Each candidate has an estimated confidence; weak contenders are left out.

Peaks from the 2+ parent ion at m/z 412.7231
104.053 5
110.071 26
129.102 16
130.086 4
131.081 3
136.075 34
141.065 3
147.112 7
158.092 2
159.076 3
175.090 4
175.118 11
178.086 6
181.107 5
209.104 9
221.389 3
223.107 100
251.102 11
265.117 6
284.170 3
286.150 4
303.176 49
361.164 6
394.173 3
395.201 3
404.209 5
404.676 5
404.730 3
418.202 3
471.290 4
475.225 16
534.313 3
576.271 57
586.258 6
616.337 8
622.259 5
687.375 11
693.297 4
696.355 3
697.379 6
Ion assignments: 175.118: y1, 616.337: y5, 687.375: y6, 209.104: b2, 158.092: y1-NH3, 181.107: a2, 404.209: precursor-NH3 2+, 110.071: imm. H
Best match: HAQEALR [40%]
Neutral mass: 823.432 Da

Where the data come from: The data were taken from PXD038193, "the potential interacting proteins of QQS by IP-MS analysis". The origin of the sample is Arabidopsis thaliana. Experimental condition: material: anthers; time: flower stage 12-15; genotype: QQS overexpression (35S:QQS-GFP); extract: anti-GFP immunoprecipitation. Digestion protease: trypsin. The measurements used LTQ as the mass spectrometer and HCD for fragmentation.